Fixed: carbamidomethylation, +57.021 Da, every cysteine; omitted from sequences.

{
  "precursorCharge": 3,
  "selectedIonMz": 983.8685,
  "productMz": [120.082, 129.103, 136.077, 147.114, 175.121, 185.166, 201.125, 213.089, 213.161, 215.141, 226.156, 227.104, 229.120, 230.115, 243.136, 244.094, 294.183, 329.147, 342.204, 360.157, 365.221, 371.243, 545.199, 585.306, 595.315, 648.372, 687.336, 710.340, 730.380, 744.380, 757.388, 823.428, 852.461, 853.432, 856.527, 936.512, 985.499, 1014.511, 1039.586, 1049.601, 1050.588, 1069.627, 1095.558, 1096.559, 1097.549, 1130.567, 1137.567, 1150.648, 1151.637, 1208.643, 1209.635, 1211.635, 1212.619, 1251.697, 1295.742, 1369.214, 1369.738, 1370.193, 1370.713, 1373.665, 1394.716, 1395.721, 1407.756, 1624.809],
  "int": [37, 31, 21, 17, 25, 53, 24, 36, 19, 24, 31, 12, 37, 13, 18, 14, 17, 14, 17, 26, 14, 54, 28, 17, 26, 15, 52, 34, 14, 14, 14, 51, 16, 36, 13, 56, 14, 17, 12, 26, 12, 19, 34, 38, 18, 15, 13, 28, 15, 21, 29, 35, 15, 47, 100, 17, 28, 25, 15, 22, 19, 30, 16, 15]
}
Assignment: VIPDFPKPGIMFQDITTLLLDTEAFK
P(correct): 90%
Monoisotopic mass: 2948.5609 Da
Mass error: +7.7 ppm
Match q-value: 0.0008
Measured neutral mass: 2948.584 Da
Order not fixed by the main ion series: V1-I2, P3-I15, T22-E23
Fragment matches:
m/z 120.082: imm(F)
m/z 129.103: y1-18
m/z 147.114: y1
m/z 185.166: a2
m/z 213.161: b2
m/z 294.183: y2
m/z 342.204: int. LLD
m/z 360.157: int. PDF
m/z 365.221: y3
m/z 585.306: int. PDFPK
m/z 595.315: y5
m/z 710.340: y6
m/z 823.428: y7
m/z 936.512: y8
m/z 1049.601: y9
m/z 1150.648: y10
m/z 1251.697: y11
m/z 1369.214: y24^2

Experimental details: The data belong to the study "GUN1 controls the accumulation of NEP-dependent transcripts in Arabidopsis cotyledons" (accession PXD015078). Derived from Arabidopsis thaliana. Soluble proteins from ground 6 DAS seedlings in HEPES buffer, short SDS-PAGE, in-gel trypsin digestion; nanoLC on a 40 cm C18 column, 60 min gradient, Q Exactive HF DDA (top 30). Conditions of this sample: strain: Col-0; genotype: wild type; material: seedlings (cotyledons); treatment: lincomycin; time: 6 days after sowing; extract: soluble protein fraction. Protease for the digest: trypsin.